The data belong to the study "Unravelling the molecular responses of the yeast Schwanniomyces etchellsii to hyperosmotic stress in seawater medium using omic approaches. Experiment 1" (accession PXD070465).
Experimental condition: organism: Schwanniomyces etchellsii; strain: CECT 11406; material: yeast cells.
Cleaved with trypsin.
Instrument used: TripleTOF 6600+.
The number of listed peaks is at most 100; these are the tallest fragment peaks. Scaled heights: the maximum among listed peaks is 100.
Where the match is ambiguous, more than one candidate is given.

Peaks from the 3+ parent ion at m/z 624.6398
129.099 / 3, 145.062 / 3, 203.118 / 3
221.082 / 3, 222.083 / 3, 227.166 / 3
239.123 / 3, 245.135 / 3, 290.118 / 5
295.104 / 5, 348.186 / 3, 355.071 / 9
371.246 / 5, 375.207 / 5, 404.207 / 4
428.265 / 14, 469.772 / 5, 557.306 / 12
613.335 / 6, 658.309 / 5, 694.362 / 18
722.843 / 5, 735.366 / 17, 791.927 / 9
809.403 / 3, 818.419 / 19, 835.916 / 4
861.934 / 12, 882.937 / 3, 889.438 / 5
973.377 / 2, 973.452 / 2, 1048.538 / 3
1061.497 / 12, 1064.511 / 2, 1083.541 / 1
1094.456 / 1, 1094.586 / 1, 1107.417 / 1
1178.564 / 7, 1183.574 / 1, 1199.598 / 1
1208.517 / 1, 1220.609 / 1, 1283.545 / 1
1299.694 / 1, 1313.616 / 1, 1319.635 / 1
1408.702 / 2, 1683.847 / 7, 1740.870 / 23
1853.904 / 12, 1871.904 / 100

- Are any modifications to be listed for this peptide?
  No, none.

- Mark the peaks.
  371.246 y3 +PVR | 428.265 y4 +G | 557.306 y5 +E | 694.362 y6 +H | 809.403 y7 +D | 735.366 y12 2+ | 1683.847 y14 +TL | 1740.870 y15 +G | 290.118 b3 +MGT | 1178.564 b10 | 658.309 b11 2+ +H | 722.843 b12 2+ +E | 861.934 y15-H2O 2+

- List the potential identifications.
  MGTLIDRFEDHEGPVR 99%

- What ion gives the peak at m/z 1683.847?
  That peak, m/z 1683.847, is y14: the last 14 residues (TLIDRFEDHEGPVR), charge 1+.

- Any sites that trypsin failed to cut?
  No cut occurred after R7, so the count is 1.